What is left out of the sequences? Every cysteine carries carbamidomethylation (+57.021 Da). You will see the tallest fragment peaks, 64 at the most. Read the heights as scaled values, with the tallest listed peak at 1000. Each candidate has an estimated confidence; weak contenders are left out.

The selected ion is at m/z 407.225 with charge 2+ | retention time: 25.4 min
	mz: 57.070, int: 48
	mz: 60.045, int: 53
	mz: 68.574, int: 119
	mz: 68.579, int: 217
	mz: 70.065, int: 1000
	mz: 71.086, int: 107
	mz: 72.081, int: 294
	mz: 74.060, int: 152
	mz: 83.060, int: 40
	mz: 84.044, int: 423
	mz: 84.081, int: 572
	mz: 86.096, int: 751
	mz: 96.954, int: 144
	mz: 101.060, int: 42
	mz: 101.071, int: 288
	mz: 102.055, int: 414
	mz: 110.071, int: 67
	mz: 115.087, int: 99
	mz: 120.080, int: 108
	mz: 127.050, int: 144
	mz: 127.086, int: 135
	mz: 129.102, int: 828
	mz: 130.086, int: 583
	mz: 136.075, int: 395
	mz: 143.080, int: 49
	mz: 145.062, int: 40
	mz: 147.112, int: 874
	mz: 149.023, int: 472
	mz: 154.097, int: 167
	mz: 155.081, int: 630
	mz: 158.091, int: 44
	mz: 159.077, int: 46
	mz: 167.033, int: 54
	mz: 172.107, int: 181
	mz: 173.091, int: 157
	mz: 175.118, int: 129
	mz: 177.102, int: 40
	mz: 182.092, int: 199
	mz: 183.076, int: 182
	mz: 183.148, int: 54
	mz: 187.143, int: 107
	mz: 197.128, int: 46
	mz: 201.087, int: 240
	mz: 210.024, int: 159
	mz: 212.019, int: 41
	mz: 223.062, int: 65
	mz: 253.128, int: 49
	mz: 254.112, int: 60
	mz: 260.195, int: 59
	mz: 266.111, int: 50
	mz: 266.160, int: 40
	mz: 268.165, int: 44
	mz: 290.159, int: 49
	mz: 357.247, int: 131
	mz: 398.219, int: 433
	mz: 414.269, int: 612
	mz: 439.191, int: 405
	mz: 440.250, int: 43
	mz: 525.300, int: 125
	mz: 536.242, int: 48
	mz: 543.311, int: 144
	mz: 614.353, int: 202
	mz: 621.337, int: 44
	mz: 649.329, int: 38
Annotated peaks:
mz,ion
70.065,immonium P
84.044,immonium E-H2O
84.081,immonium K-NH3
86.096,immonium L/I
101.071,a1
102.055,immonium E
115.087,int AA-CO
127.086,int GP-CO
129.102,y1-H2O
130.086,y1-NH3
143.080,int AA
147.112,y1
155.081,int GP
172.107,a2
173.091,int AE-CO
182.092,b2-H2O
183.076,b2-NH3
201.087,int AE
253.128,b3-H2O
254.112,b3-NH3
260.195,y2
268.165,int GPL
357.247,y3
398.219,prec-H2O^2
414.269,y4
439.191,b5-H2O
525.300,y5-H2O
536.242,b6-H2O
543.311,y5
614.353,y6
649.329,b7-H2O
Best candidate: QAAEGPLK (near certain, 99%)
Mods: none
Formula: C35H60N10O12
Bonds covered: 6 of 7
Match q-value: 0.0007

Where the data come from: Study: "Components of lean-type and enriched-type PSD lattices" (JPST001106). Recorded for this sample: organism: Rattus norvegicus. Proteolysis was carried out with trypsin. Mass spectrometer Q Exactive, fragmentation HCD.